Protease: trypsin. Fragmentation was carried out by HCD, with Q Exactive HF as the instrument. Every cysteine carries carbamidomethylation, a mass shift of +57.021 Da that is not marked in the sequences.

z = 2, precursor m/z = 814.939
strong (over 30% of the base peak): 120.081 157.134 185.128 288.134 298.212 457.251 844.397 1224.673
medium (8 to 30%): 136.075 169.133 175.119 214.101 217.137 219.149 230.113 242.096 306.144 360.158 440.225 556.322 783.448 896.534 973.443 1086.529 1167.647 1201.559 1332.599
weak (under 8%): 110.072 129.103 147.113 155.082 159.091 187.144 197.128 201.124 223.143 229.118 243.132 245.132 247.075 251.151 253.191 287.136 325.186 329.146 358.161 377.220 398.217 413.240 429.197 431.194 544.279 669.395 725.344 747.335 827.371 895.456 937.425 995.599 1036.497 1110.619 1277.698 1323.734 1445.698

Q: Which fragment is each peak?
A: y1 +R (175.119), y4 +PGQ (457.251), y5 +V (556.322), y6 +I (669.395), y7 +N (783.448), y8 +L (896.534), y9 +V (995.599), y10 +D (1110.619), y11 +G (1167.647), y12 +G (1224.673), y13 +V (1323.734), b3 +ASF (306.144), y4-NH3 (440.225), b3-H2O (288.134), int. VGGD (329.146), immonium F (120.081)

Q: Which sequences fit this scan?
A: ASFVGGDVLNIVPGQR, probability 90%

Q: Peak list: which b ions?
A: b3.

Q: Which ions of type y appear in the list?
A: y1, y4, y5, y6, y7, y8, y9, y10, y11, y12 and y13.

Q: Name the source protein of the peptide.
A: Uncharacterized protein (CHLRE_18g750047v5, A0A2K3CNK7), residues 3975 to 3990; number of other genes with the same peptide: 3.